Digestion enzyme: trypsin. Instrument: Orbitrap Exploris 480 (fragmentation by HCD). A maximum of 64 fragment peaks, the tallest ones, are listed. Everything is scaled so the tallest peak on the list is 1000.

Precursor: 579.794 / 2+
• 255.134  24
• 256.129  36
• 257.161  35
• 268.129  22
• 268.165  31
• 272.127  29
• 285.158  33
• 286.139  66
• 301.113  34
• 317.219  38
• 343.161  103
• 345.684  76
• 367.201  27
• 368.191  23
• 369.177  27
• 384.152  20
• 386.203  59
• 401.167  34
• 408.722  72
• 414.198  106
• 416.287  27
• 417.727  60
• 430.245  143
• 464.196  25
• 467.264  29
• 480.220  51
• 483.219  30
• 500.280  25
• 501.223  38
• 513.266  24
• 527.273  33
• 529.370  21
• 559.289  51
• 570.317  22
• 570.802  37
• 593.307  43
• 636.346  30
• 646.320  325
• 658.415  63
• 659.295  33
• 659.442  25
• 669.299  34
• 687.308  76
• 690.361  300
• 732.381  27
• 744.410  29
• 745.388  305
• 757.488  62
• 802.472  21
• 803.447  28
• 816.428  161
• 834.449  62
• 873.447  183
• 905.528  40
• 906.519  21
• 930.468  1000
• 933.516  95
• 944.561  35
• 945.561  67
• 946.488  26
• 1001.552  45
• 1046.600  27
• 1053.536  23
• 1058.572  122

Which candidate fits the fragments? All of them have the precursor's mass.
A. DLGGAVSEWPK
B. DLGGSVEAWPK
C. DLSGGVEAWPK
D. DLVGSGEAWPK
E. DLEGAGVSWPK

Option A: DLGGAVSEWPK. The b and y ion matches total 11 for A, 7 for B, 2 for C, 2 for D and 3 for E.

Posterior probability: 99%
What each peak is:
  430.245 y3
  559.289 y4
  646.320 y5
  745.388 y6
  816.428 y7
  873.447 y8
  930.468 y9
  286.139 b3
  343.161 b4
  414.198 b5
  513.266 b6
  268.129 b3-H2O
  386.203 a5
  285.158 internal GGAV